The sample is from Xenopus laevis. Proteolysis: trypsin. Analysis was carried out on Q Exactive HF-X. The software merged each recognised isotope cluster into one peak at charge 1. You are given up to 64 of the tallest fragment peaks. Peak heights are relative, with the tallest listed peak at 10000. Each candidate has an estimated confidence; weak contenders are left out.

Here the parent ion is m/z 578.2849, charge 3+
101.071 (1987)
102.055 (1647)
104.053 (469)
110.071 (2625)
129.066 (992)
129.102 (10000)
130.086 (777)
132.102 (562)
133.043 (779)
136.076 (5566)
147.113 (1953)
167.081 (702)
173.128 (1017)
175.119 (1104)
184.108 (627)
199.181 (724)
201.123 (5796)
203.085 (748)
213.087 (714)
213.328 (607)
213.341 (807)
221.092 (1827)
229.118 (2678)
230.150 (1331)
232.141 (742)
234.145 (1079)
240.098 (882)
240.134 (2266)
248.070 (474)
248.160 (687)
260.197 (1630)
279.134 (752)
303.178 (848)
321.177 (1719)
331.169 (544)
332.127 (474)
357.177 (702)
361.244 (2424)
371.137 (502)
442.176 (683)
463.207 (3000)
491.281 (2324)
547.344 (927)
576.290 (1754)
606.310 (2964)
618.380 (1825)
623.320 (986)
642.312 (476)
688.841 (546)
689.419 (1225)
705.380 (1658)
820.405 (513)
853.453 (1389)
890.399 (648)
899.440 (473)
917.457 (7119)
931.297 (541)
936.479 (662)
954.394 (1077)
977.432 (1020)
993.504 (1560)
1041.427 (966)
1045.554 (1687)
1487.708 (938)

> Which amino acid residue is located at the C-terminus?
Lysine, written K.

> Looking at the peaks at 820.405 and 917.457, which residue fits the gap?
Here the gap is 97.052, a match for proline (P) with its residue mass of 97.053.

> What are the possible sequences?
VEQMAEKPDVN(deam)GISSK
Match confidence: 99%

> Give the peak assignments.
| m/z | ion |
|---|---|
| 101.071 | imm Q |
| 102.055 | imm E |
| 104.053 | imm M |
| 129.102 | y1-H2O |
| 130.086 | y1-NH3 |
| 147.113 | y1 |
| 201.123 | a2 |
| 229.118 | b2 |
| 234.145 | y2 |
| 321.177 | y3 |
| 332.127 | internal-MAE |
| 357.177 | b3 |
| 491.281 | y5 |
| 606.310 | y6 |
| 623.320 | y12(2+) |
| 688.841 | y13(2+) |
| 705.380 | y7 |
| 820.405 | y8 |
| 899.440 | y9-H2O |
| 917.457 | y9 |
| 1045.554 | y10 |
| 1487.708 | y14-NH3 |

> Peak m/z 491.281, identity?
The peak at m/z 491.281 comes from y5, that is, the last 5 residues (GISSK), charge 1+.

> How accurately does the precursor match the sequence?
Against the calculated m/z of 578.2856, the error is -1.2 ppm.

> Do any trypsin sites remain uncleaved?
Count: 0.